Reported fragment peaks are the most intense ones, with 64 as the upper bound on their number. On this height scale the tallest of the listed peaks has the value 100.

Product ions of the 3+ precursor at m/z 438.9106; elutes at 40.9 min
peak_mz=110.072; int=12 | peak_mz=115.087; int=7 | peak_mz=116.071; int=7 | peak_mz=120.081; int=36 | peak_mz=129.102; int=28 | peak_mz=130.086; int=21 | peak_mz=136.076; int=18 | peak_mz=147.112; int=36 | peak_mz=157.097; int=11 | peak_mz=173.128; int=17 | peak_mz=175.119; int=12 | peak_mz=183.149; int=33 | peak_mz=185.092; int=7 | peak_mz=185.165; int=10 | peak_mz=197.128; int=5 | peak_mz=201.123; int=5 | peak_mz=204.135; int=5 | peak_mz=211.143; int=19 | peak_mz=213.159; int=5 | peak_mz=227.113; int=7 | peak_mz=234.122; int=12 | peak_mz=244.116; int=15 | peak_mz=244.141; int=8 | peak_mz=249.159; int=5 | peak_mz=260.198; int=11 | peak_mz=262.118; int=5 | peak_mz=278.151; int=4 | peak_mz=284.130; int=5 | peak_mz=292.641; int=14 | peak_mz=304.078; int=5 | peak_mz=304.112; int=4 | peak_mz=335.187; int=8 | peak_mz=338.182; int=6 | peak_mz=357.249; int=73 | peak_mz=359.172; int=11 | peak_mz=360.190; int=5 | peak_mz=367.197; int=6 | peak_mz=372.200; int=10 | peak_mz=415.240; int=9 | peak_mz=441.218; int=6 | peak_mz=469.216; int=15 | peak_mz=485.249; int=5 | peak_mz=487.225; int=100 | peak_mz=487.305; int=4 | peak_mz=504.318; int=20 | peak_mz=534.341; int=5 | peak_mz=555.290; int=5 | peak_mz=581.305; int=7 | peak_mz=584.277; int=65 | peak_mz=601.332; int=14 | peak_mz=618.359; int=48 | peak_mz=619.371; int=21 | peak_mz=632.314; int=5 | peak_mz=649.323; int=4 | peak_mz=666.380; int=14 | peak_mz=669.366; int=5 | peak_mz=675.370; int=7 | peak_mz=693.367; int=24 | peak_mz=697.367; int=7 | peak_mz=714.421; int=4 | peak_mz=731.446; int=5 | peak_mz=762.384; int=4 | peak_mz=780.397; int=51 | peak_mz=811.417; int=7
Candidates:
  SRQDPLNFPIK (firm)
Modifications: none | Calculated monoisotopic mass: 1313.7092 Da | Intensity explained: 65% | Bond coverage: 9 of 10 | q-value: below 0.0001 | Precursor neutral mass: 1313.710 Da | Residues the ladder does not order: S1-R2
Peak identities: b4 (487.225) | y3 (357.249) | b5 (584.277) | y5 (618.359) | y1 (147.112) | immonium F (120.081) | internal PL-CO (183.149) | y1-H2O (129.102) | y1-NH3 (130.086) | y4 (504.318) | internal PL (211.143) | b4++ (244.116) | b4-H2O (469.216) | y5-NH3 (601.332) | b5++ (292.641) | internal NF-CO (234.122) | internal NFP (359.172) | y2 (260.198) | b3 (372.200) | b2 (244.141) | b7 (811.417) | b6 (697.367) | b2-NH3 (227.113) | y6 (731.446) | b5-NH3++ (284.130) | a6 (669.366) | internal NF (262.118) | y6-NH3 (714.421)

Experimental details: Organism(s): Maribacter sp. MAR_2009_72. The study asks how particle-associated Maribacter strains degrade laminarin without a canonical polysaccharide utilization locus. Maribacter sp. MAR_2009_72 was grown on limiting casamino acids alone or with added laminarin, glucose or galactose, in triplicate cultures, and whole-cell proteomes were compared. Recorded for this sample: strain: MAR_2009_72 (DSM 29384); material: cells; medium: HaHa_100V with 0.3 g/L casamino acids; treatment: galactose; dose: 2 g/L; time: harvest at OD600 0.25. Peptides were produced with trypsin as the protease. Instrument: Q Exactive HF, HCD.